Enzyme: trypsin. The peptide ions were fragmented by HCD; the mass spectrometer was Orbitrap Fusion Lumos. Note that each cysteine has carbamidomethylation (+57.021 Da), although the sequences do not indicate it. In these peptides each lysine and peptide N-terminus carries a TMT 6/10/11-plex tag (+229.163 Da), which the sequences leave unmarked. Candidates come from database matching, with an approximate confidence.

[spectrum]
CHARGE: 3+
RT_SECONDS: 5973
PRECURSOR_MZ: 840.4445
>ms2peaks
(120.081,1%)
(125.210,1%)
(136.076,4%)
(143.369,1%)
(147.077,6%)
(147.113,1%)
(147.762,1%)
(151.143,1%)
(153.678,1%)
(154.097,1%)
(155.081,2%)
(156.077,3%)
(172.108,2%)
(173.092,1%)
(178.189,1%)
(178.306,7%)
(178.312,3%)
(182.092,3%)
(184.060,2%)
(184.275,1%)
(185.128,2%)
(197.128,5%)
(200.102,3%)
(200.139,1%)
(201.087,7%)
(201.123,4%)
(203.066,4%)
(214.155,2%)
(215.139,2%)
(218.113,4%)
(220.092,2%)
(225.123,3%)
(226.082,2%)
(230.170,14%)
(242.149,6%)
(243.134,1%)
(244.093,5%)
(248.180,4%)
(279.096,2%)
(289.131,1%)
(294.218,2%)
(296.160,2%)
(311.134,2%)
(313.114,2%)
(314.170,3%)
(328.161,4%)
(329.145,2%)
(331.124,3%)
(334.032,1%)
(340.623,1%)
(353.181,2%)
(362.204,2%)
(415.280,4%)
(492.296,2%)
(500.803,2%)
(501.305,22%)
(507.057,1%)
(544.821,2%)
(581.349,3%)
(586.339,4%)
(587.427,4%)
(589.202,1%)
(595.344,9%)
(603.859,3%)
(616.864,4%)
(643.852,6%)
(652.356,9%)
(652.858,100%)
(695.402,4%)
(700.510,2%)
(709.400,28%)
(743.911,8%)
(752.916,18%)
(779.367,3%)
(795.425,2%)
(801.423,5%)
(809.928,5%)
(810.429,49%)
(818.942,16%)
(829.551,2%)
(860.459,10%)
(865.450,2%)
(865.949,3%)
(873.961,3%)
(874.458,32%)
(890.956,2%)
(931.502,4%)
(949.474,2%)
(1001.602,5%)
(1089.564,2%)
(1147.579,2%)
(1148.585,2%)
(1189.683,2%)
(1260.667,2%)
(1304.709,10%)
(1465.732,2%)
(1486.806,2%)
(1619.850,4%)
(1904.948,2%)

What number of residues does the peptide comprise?
A total of 19 residues.

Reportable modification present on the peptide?
Modifications to report: none.

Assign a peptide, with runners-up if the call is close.
1) KLEGDSTDLSDQIAELQAQ (prob. 99%)

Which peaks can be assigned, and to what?
- 147.077: y1
- 218.113: y2
- 587.427: b1
- 294.218: b1++
- 700.510: b2
- 829.551: b3
- 415.280: b3++
- 1001.602: b5
- 501.305: b5++
- 544.821: b6++
- 1189.683: b7
- 595.344: b7++
- 1304.709: b8
- 652.858: b8++
- 709.400: b9++
- 752.916: b10++
- 1619.850: b11
- 810.429: b11++
- 874.458: b12++
- 200.102: y2-H2O
- 201.087: y2-NH3
- 328.161: y3-H2O
- 329.145: y3-NH3
- 492.296: b5-H2O++
- 586.339: b7-H2O++
- 643.852: b8-H2O++
- 1486.806: b10-H2O
- 743.911: b10-H2O++
- 801.423: b11-H2O++
- 865.450: b12-H2O++
- 865.949: b12-NH3++
- 185.128: internal-IA
- 201.123: internal-LS
- 203.066: internal-DS
- 214.155: internal-QI-CO
- 215.139: internal-LE-CO
- 225.123: internal-LE-H2O
- 242.149: internal-QI
- 243.134: internal-LE
- 244.093: internal-DQ
- 296.160: internal-IAE-H2O
- 313.114: internal-SDQ-H2O
- 314.170: internal-IAE
- 331.124: internal-SDQ
- 230.170: intact tag

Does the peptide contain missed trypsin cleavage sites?
1, after K1.

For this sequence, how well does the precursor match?
We calculate m/z 840.4462, so the error is -2.0 ppm.

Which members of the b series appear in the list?
b1, b2, b3, b5, b6, b7, b8, b9, b10, b11 and b12.

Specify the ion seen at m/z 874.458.
Ion: b12++. m/z: 874.458. Corresponds to the first 12 residues (KLEGDSTDLSDQ), charge 2+.